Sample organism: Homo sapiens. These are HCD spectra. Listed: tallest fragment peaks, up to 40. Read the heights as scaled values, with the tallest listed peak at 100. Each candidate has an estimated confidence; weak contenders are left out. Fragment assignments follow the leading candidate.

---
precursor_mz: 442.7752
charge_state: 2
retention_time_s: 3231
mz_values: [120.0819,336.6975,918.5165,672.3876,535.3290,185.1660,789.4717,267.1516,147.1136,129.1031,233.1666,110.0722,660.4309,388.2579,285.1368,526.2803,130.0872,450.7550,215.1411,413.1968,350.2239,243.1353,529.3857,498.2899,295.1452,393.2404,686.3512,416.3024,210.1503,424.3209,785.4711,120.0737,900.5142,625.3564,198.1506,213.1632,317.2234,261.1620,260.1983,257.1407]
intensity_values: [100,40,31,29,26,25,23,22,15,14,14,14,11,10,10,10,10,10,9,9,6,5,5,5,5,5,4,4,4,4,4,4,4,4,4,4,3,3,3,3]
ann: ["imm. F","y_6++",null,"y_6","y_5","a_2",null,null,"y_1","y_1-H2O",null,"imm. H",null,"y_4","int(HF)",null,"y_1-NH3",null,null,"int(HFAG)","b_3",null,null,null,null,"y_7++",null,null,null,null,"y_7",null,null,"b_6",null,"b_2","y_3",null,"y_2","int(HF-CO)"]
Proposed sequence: VIHFAGLK - 99%
PTMs: none
Calculated mass: 883.5280 Da
Bond coverage: 7 of 7
Observed mass: 883.536 Da
Residues whose order the peaks leave open: none